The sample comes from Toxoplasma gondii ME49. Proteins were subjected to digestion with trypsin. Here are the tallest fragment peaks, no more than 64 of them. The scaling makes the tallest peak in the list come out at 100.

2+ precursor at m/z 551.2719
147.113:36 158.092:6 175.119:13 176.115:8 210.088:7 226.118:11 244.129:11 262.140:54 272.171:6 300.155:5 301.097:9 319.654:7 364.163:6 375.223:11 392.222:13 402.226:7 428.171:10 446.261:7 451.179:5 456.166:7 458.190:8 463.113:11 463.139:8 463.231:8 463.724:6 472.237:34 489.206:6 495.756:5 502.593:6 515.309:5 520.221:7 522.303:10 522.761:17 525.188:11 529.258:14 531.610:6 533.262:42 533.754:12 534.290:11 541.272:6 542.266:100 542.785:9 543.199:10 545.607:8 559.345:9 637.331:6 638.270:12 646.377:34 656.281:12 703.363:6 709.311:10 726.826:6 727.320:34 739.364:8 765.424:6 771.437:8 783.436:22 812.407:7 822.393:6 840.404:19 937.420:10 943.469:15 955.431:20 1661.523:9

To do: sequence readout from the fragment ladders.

Precursor m/z 551.2719 at 2+ works out to 1100.529 Da neutral mass.

With water plus a proton (19.018) as the starting point, the y ladder from the C-terminus reads:
y1 147.113: +128.095 = K
y2 262.140: +115.027 = D
y3 375.223: +113.083 = L/I
y4 446.261: +71.038 = A
y5 559.345: +113.084 = L/I
y6 646.377: +87.032 = S
y7 783.436: +137.059 = H
y8 943.469: +160.033 = C(+57.02)
The whole peptide (MH+) lies 158.07 above the last y ion, matching a mass that would fit A + S, or G + T

The b ladder begins at 1.007 (a proton) and is read from the N-terminus:
b(n) 456.166: +455.159 = a gap, left open
b(n) 543.199: +87.033 = S
b(n) 656.281: +113.082 = L/I
b(n) 727.320: +71.039 = A
b(n) 840.404: +113.084 = L/I
b(n) 955.431: +115.027 = D
How far from the last b ion to MH+ minus water? 128.09 = K

That gives <gap 158.07>C[Carbamidomethyl]HSLALDK; these steps do not settle the rest. Leu and Ile weigh the same, so both are written L.

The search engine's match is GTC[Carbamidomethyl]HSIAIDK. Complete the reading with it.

158.07: GT, 158.069 by calculation
Whole peptide: calculated 1100.528 Da, measured 1100.529.

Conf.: 99%
Interpreted peaks:
  147.113 y1
  244.129 y2-H2O
  262.140 y2
  300.155 internal AID
  301.097 b3-H2O
  364.163 b7 2+
  375.223 y3
  392.222 y7 2+
  428.171 a4
  446.261 y4
  456.166 b4
  463.231 y8-H2O 2+
  463.724 y8-NH3 2+
  472.237 y8 2+
  522.761 y9 2+
  525.188 b5-H2O
  542.266 precursor-H2O 2+
  543.199 b5
  559.345 y5
  638.270 b6-H2O
  646.377 y6
  656.281 b6
  709.311 b7-H2O
  727.320 b7
  765.424 y7-H2O
  783.436 y7
  812.407 a8
  822.393 b8-H2O
  840.404 b8
  937.420 b9-H2O
  943.469 y8
  955.431 b9